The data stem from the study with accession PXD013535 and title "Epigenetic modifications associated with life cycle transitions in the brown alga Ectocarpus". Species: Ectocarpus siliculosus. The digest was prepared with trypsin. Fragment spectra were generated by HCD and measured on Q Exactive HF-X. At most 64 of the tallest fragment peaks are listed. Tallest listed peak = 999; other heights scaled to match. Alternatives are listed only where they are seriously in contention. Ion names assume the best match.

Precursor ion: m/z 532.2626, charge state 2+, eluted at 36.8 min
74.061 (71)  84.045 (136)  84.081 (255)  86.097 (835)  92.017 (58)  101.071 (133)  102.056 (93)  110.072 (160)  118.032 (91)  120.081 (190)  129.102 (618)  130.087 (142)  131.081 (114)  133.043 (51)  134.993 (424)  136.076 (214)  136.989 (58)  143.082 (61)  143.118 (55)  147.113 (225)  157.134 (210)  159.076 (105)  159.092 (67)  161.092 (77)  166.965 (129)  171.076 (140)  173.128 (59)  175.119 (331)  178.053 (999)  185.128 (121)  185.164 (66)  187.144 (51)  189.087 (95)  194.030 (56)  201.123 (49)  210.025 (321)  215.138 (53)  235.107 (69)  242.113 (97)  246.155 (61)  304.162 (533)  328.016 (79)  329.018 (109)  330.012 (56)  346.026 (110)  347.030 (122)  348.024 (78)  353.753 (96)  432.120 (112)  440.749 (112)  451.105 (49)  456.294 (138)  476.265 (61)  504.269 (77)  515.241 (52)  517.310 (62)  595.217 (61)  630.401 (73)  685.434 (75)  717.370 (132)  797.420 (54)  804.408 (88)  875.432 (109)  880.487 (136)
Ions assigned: 74.061 [immonium T]; 84.045 [immonium E-H2O]; 102.056 [immonium E]; 159.092 [immonium W]; 161.092 [a2]; 171.076 [b2-H2O]; 175.119 [y1]; 189.087 [b2]; 242.113 [b3-H2O]; 246.155 [y2]; 717.370 [y6]; 804.408 [y7]; 875.432 [y8]
Likeliest peptide: STASWGVEAR
Chance of being right: 90%
Modified residues: none | Molecular formula: C45H70N14O16 | Error: +1.2 ppm | Matched intensity: 15% | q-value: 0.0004 | Taxon: Ectocarpus siliculosus | Neutral mass: 1062.511 Da | Order not fixed by the main ion series: S1-T2, W5-E8